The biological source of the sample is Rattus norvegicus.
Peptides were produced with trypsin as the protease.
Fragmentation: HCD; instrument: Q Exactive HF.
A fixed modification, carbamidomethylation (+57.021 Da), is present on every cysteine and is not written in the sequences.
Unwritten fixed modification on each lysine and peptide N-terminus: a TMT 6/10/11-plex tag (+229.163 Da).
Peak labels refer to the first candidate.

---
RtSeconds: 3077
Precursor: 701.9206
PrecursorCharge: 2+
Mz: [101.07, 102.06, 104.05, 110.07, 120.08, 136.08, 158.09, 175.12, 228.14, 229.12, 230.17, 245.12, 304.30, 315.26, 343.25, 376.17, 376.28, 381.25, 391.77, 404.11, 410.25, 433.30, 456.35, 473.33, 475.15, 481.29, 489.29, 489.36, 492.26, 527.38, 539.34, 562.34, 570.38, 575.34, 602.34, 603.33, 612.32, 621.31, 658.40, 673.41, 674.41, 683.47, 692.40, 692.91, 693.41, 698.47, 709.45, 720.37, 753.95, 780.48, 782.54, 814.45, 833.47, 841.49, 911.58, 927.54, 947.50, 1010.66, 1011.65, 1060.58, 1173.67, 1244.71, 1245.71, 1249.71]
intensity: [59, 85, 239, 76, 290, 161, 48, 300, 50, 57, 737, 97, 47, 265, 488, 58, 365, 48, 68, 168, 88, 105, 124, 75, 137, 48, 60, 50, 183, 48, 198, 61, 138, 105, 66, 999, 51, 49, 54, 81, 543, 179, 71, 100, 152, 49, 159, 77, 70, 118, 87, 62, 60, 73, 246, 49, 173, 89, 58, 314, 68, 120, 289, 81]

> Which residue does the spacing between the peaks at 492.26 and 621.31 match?
Between the peaks lies a gap of 129.05, matching glutamate (E), for which the residue mass is 129.04.

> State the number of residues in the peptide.
10 residues.

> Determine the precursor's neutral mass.
The calculation (m/z − 1.00728) × 2 returns 1401.827 Da.

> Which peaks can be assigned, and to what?
y1 at 175.12 | y4 at 492.26 | y5 at 621.31 | y6 at 720.37 | y7 at 833.47 | y8 at 947.50 | y9 at 1060.58 | b1 at 343.25 | b2 at 456.35 | b3 at 570.38 | b4 at 683.47 | b5 at 782.54 | b6 at 911.58 | b7 at 1010.66 | y1-NH3 at 158.09 | y2-NH3 at 245.12 | y3-NH3 at 376.17 | a1 at 315.26 | parent-H2O 2+ at 692.91 | parent-NH3 2+ at 693.41 | Imm-E at 102.06 | Imm-M at 104.05 | cleaved tag at 230.17

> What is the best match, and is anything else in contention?
1. IINIVEVMSR - 0.99

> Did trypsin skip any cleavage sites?
None.

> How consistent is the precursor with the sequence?
The error is +3.6 ppm, given a calculated m/z of 701.9181.

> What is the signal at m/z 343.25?
Ion: b1. m/z: 343.25. Corresponds to the first residue (I), charge 1+.

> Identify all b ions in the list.
b1, b2, b3, b4, b5, b6 and b7.